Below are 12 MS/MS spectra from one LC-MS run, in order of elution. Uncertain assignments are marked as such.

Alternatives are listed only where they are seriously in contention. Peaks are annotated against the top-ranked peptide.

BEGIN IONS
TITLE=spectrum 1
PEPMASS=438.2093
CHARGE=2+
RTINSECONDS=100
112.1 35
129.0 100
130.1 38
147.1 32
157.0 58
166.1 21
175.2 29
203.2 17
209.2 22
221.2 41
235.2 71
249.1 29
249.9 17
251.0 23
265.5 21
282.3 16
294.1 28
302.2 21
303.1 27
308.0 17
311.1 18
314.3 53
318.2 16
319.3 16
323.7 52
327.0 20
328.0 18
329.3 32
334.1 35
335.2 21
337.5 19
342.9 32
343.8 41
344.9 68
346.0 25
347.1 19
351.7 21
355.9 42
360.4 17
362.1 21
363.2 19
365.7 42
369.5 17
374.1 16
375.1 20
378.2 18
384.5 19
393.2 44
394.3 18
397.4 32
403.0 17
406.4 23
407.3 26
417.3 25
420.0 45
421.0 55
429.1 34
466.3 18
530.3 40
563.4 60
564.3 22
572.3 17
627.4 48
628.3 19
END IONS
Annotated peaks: y1+ +K = 147.1 | y2+ +M(+15.99) = 294.1 | y3+ +V = 393.2 | y4+ +H = 530.3 | y5+ +P = 627.4 | y5++ = 314.3 | b2+ +M(+15.99)T = 249.1 | a2+ = 221.2 | a3+ = 318.2 | prec-H2O++ = 429.1 | y5+ M+1 = 628.3
Sequences that fit: {"M(+15.99)TPHVM(+15.99)K": 0.98}

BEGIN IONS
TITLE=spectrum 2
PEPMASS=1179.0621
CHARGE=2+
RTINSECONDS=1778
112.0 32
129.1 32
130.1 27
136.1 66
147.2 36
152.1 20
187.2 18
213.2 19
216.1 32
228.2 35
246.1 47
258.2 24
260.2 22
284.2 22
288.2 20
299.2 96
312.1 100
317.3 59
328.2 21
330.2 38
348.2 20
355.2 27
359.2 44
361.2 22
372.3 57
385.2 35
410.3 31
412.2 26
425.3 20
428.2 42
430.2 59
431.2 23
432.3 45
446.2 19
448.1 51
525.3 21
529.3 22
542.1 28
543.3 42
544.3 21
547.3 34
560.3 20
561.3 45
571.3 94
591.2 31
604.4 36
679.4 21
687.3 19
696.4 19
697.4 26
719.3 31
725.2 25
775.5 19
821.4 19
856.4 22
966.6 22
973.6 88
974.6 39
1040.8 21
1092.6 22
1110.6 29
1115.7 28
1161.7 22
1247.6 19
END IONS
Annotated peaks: y1+ +K = 147.2 | y2+ +I = 260.2 | y3+ +T = 361.2 | y4+ +A = 432.3 | y5+ +D = 547.3 | y9+ = 973.6 | y10+ +H = 1110.6 | b3+ +SGT = 246.1 | b4+ +A = 317.3 | b5+ +M = 448.1 | b6+ +L = 561.3 | b16++ = 856.4 | y1-H2O+ = 129.1 | y5-H2O+ = 529.3 | y10-H2O+ = 1092.6 | b3-H2O+ = 228.2 | b4-H2O+ = 299.2 | b5-H2O+ = 430.2 | b6-H2O+ = 543.3 | y7+ or b8+ = 775.5 | b12+ or y11+ = 1247.6 | imm(Y) = 136.1 | b5-H2O+ M+1 = 431.2 | y9+ M+1 = 974.6
Sequences that fit: {"SGTAMLVDDYGHHPTEVDATIK": 0.99}

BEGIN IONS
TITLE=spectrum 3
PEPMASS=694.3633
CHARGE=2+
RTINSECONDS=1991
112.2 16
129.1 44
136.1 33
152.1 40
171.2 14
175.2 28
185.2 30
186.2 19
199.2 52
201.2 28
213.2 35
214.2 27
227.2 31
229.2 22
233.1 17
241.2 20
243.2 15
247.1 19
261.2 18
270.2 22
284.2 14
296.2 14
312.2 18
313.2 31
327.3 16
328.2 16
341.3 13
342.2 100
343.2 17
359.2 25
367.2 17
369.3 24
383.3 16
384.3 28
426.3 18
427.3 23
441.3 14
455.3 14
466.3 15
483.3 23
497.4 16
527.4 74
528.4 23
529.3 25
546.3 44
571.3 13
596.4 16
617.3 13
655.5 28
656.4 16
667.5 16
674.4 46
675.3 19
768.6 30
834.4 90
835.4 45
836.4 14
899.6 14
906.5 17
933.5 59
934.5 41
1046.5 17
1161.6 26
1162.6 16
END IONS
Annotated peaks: y5+ = 674.4 | y8+ +KM(+15.99)P = 1046.5 | y9+ +D = 1161.6 | b2+ +LL = 227.2 | b3+ +D = 342.2 | b5+ +KM(+15.99) = 617.3 | y2-NH3+ = 229.2 | a2+ = 199.2 | y5+ M+1 = 675.3 | y9+ M+1 = 1162.6
Sequences that fit: {"LLDKM(+15.99)PWNQRA": 0.90}

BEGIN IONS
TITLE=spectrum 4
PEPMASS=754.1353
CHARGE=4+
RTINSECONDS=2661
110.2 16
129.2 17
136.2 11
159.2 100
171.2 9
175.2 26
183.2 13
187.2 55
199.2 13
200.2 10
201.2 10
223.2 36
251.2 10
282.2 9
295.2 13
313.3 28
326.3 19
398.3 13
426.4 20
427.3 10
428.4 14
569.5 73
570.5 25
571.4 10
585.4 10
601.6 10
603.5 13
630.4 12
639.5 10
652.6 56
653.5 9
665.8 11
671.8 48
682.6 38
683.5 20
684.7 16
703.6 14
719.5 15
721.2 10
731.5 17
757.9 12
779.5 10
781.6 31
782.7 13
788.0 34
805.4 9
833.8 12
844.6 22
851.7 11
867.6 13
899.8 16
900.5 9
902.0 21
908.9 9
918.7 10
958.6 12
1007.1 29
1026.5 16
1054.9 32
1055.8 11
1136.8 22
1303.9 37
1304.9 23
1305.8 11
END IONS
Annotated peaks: y1+ +R = 175.2 | y5+ = 569.5 | y6+ +I = 682.6 | y7+ +V = 781.6 | y8+ +H = 918.7 | y12+ = 1303.9 | y12++ = 652.6 | y13++ +H = 721.2 | y15++ +NF = 851.7 | y18++ +PHD = 1026.5 | y19++ +G = 1054.9 | y19+++ = 703.6 | y20+++ +Y = 757.9 | y22+++ +NL = 833.8 | b2+ +SV = 187.2 | b6+ = 630.4 | a2+ = 159.2 | imm(H) = 110.2 | imm(Y) = 136.2 | y5+ M+1 = 570.5 | y6+ M+1 = 683.5 | y7+ M+1 = 782.7 | y12+ M+1 = 1304.9
Sequences that fit: {"SVMPTNLYGPHDNFHPSNSHVIPALLR": 0.99}

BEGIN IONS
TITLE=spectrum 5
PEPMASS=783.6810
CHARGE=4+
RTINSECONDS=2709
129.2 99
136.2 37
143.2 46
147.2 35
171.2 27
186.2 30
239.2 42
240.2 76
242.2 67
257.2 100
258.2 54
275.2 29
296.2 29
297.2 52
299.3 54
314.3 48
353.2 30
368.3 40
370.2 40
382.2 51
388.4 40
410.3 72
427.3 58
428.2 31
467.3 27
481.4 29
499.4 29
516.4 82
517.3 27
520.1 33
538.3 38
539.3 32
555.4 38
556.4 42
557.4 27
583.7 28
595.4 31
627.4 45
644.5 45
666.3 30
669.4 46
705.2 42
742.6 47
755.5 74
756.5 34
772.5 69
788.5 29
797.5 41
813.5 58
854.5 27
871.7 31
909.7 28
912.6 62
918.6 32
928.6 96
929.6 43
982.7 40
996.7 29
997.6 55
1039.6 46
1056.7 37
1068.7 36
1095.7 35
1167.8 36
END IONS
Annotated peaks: y4+ = 538.3 | b5+ = 556.4 | b6+ +A = 627.4 | b7+ +Q = 755.5 | b10+ +DVV = 1068.7 | b11+ +V = 1167.8 | a3+ or b6++ = 314.3 | imm(Y) = 136.2 | b7+ M+1 = 756.5
Sequences that fit: {"NINLTAQDVVVGIAASGRTPYVIAGLEYAR": 0.30, "FMMGATVRSLAIIGIAAFVSGMFSRWLAK": 0.15, "anything else": 0.55}

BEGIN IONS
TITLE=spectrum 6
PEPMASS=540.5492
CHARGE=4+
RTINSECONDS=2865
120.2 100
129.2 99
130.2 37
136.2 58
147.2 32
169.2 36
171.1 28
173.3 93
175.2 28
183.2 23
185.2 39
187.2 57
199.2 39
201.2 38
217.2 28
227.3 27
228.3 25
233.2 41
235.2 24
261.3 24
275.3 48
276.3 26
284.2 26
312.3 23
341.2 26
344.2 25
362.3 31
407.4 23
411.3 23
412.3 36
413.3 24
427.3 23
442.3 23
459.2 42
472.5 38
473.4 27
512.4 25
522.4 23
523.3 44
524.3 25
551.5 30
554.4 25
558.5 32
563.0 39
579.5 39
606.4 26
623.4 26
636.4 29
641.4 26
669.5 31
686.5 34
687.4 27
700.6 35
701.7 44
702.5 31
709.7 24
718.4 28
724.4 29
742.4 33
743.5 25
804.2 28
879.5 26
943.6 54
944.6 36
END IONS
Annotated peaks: y1+ +K = 147.2 | y2+ +K = 275.3 | y5+ +ALV = 558.5 | y6+ +Q = 686.5 | y9+ +SGI = 943.6 | y9++ = 472.5 | y11++ +TI = 579.5 | y13++ +PY = 709.7 | b3+ +KYD = 407.4 | b4+ +F = 554.4 | b5+ +S = 641.4 | b6+ +T = 742.4 | y1-H2O+ = 129.2 | b5-H2O+ = 623.4 | b6-H2O+ = 724.4 | imm(F) = 120.2 | imm(Y) = 136.2 | y9+ M+1 = 944.6
Sequences that fit: {"KYDFSTPYTISGIQALVKK": 0.99}

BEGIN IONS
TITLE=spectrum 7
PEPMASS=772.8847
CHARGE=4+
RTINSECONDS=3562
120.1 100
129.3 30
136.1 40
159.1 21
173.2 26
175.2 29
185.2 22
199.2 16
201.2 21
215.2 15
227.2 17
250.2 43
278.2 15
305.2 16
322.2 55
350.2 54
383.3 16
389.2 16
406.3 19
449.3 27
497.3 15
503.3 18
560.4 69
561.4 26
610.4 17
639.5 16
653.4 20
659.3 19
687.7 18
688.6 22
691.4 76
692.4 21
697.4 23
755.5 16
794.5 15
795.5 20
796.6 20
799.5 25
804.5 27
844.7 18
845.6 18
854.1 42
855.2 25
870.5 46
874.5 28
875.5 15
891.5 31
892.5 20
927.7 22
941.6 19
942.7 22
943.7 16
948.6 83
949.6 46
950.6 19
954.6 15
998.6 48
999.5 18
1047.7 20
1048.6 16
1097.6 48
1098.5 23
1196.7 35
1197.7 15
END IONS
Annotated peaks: y1+ +R = 175.2 | y4+ +NLT = 503.3 | y5+ +G = 560.4 | y6+ +M = 691.4 | y7+ +L = 804.5 | y8+ +S = 891.5 | y9+ +G = 948.6 | y10+ +V = 1047.7 | y19++ = 998.6 | y23++ = 1196.7 | b2+ +NY = 278.2 | b3+ +Q = 406.3 | b5+ +YK = 697.4 | b11++ = 653.4 | b15++ = 854.1 | b16++ +F = 927.7 | y8-NH3+ = 874.5 | a2+ = 250.2 | y3+ or b3-NH3+ = 389.2 | imm(F) = 120.1 | imm(Y) = 136.1 | y5+ M+1 = 561.4 | y6+ M+1 = 692.4 | y8-NH3+ M+1 = 875.5 | y10+ M+1 = 1048.6
Sequences that fit: {"NYQYKDHGSLVSLSNFSTVGSLMGNLTR": 0.99}

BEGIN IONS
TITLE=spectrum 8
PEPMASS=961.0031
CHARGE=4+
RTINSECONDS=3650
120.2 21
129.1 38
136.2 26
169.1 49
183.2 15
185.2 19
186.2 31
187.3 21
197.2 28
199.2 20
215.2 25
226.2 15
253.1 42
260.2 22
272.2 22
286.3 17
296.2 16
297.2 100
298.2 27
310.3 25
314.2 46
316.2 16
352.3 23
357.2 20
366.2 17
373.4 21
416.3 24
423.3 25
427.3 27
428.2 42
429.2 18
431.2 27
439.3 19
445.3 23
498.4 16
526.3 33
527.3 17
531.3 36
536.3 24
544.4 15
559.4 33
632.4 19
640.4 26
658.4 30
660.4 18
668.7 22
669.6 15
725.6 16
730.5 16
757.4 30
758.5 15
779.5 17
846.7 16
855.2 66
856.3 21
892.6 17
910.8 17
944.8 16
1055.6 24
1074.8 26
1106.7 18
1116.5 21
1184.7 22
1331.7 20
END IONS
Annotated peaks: y2+ +IK = 260.2 | y3+ +I = 373.4 | y6+ +GYH = 730.5 | y7++ +F = 439.3 | y15++ = 855.2 | b2+ +QG = 186.2 | b3+ +Q = 314.2 | b4+ +M = 445.3 | b5+ +V = 544.4 | y1-H2O+ = 129.1 | b2-NH3+ = 169.1 | b3-H2O+ = 296.2 | b3-NH3+ = 297.2 | b4-H2O+ = 427.3 | b4-NH3+ = 428.2 | b5-H2O+ = 526.3 | a3+ = 286.3 | y9+ or b20-H2O++ = 1106.7 | imm(F) = 120.2 | imm(Y) = 136.2
Sequences that fit: {"QGQMVPAFDKVVFSC(+57.02)PVLEPTGPLHTQFGYHIIK": 0.90}

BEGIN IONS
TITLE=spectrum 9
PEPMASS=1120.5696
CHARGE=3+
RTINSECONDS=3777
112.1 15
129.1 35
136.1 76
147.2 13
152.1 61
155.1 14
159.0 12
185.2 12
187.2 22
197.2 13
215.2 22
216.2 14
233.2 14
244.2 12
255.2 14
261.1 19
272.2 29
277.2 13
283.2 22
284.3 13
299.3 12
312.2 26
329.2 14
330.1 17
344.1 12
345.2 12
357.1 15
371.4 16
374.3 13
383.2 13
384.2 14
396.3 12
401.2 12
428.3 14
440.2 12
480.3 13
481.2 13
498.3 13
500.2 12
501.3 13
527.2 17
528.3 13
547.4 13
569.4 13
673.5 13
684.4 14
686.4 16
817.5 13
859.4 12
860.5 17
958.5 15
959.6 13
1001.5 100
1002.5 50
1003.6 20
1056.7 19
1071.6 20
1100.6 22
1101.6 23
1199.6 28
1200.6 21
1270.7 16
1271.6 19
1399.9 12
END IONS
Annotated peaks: y2+ +PR = 272.2 | y3+ +G = 329.2 | y7+ = 817.5 | y9+ +PS = 1001.5 | y9++ = 501.3 | y10+ +V = 1100.6 | y12+ +AV = 1270.7 | b7+ = 859.4 | b8+ +V = 958.5 | b9+ +I = 1071.6 | b12++ +KDG = 686.4 | y3-NH3+ = 312.2 | a5+ = 498.3 | a6+ = 684.4 | y11+ or b10+ = 1199.6 | imm(Y) = 136.1 | imm(W) = 159.0 | y9+ M+1 = 1002.5
Sequences that fit: {"GMLSHWM(+15.99)VIKDGIISNYQAVVPSTWNSGPR": 0.75, "GM(+15.99)LSHWMVIKDGIISNYQAVVPSTWNSGPR": 0.15}

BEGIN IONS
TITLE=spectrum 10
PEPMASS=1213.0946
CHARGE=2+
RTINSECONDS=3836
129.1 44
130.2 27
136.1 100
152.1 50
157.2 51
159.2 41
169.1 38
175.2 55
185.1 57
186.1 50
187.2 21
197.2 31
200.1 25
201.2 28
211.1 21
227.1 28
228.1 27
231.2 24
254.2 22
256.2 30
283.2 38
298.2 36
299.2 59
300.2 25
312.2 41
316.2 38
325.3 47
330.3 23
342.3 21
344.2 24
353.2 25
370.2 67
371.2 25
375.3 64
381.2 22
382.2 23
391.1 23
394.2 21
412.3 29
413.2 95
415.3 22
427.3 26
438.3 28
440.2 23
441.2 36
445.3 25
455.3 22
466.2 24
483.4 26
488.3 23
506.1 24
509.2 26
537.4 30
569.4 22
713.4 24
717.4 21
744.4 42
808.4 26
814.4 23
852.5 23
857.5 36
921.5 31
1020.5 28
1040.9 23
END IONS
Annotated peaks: y1+ +R = 175.2 | y3+ +SL = 375.3 | y7+ = 808.4 | y8+ +L = 921.5 | b2+ +AI = 185.1 | b3+ +A = 256.2 | b4+ +N = 370.2 | b5+ +I = 483.4 | b9+ = 852.5 | b4-NH3+ = 353.2 | b6-NH3+ = 537.4 | a4+ = 342.3 | a5+ = 455.3 | a2+ or y1-H2O+ = 157.2 | imm(Y) = 136.1
Sequences that fit: {"AIANIAQGLESC(+57.02)LYLGNM(+15.99)DSLR": 0.90}

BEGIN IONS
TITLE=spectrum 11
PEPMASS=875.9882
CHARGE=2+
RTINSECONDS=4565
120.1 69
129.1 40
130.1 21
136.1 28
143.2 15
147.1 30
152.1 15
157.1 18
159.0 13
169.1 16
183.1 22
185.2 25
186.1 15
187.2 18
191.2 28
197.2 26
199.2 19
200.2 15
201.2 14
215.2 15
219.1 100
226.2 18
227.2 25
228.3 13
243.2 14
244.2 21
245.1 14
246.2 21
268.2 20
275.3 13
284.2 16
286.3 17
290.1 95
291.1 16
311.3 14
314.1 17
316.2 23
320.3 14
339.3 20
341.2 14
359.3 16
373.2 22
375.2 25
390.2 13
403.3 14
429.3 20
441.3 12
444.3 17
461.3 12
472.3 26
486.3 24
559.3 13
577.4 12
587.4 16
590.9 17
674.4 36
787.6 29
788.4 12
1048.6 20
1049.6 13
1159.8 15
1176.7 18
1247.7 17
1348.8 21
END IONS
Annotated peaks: y1+ +K = 147.1 | y2+ +V = 246.2 | y3+ +L = 359.3 | y4+ +L = 472.3 | y5+ +D = 587.4 | y6+ +S = 674.4 | y7+ +I = 787.6 | y9+ +NF = 1048.6 | y10+ +Q = 1176.7 | y11+ +A = 1247.7 | y12+ +T = 1348.8 | b2+ +FA = 219.1 | b3+ +A = 290.1 | b4+ +L = 403.3 | y1-H2O+ = 129.1 | y3-H2O+ = 341.2 | b5-H2O+ = 486.3 | a2+ = 191.2 | a4+ = 375.2 | y7+ M+1 = 788.4 | y9+ M+1 = 1049.6
Sequences that fit: {"FAALTAQNFISDLLVK": 0.99}

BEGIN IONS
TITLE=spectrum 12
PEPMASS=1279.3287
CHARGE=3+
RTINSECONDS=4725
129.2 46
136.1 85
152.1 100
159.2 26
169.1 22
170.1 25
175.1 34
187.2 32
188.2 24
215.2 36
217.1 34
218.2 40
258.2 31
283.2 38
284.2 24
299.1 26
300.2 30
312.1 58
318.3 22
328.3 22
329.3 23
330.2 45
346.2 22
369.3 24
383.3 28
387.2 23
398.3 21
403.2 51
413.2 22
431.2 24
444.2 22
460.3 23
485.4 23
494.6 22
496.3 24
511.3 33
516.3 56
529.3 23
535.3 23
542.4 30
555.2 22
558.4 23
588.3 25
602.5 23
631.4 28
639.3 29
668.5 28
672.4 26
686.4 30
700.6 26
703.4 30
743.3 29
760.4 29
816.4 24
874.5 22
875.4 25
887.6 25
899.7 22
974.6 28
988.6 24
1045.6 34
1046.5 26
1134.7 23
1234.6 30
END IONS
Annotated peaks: y2+ +AK = 218.2 | y3+ +Q = 346.2 | y4+ +G = 403.2 | y5+ +L = 516.3 | y6+ +D = 631.4 | y7+ +E = 760.4 | y9+ +TL = 974.6 | y10+ +A = 1045.6 | b4+ = 460.3 | b5+ +Q = 588.3 | b6+ +D = 703.4 | b7+ +I = 816.4 | b8+ +A = 887.6 | b8++ = 444.2 | y1-H2O+ = 129.2 | y3-H2O+ = 328.3 | y7-NH3+ = 743.3 | b3-NH3+ = 330.2 | b6-NH3+ = 686.4 | b3-H2O+ or y3-NH3+ = 329.3 | y10+ M+1 = 1046.5
Sequences that fit: {"KAM(+15.99)LQDIATLTGGTVISEEIGM(+15.99)ELEKATLEDLGQAK": 0.90}

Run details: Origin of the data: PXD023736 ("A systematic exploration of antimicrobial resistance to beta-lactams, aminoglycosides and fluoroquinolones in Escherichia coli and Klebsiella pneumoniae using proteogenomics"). Species sampled: Escherichia coli. Overnight Mueller-Hinton II broth cultures pelleted; lysis in deoxycholate buffer with heat and sonication, reduction, alkylation, acetone precipitation, trypsin digestion; nano-LC C18 90-min gradient, Orbitrap Fusion Lumos DDA, HCD with ion trap MS/MS. Experimental condition: material: cell pellet; medium: Mueller-Hinton II broth; time: overnight culture. Digestion: trypsin. For these measurements the instrument was Orbitrap Fusion Lumos and fragmentation was done by HCD. Low-resolution MS/MS; allow 0.5 m/z on fragment masses.